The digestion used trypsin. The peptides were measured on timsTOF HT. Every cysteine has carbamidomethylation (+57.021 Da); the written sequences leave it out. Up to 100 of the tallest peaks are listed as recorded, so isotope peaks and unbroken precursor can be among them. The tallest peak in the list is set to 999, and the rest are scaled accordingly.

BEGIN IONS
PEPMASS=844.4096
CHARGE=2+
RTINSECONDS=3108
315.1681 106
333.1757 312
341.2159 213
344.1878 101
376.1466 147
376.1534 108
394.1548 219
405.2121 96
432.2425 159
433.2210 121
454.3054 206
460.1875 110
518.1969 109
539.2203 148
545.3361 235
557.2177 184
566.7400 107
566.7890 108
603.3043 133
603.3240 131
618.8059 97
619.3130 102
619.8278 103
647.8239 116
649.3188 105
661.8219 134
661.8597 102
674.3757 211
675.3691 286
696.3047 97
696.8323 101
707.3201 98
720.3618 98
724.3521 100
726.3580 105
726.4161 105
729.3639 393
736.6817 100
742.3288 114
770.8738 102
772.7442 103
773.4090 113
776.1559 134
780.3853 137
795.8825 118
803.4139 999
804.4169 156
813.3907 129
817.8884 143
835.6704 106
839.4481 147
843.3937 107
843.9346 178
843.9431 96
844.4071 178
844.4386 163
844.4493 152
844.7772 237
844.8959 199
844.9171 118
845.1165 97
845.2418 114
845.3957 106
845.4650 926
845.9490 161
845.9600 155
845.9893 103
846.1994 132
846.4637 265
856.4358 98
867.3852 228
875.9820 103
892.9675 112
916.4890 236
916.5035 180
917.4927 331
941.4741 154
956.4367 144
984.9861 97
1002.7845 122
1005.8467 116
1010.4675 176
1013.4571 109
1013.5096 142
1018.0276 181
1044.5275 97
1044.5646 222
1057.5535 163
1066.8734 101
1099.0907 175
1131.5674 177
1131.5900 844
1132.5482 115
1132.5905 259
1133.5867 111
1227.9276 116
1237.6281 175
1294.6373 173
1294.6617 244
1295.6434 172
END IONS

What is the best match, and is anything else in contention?
ETYYSQIEEIVGEK (prob. 0.99)

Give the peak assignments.
m/z 803.41: y7
m/z 1131.59: y10
m/z 729.36: y12 2+
m/z 333.18: y3
m/z 1132.59: y10 13C
m/z 1294.66: y11
m/z 545.34: y5
m/z 867.39: b7-H2O
m/z 1044.56: y9
m/z 394.15: b3
m/z 674.38: y6
m/z 557.22: b4
m/z 916.50: y8
m/z 844.41: precursor 2+
m/z 432.24: y4
m/z 804.42: y7 13C
m/z 539.22: b4-H2O
m/z 647.82: y11 2+
m/z 1133.59: y10 13C2
m/z 376.15: b3-H2O
m/z 315.17: y3-H2O
m/z 770.87: y13-H2O 2+
m/z 720.36: y12-H2O 2+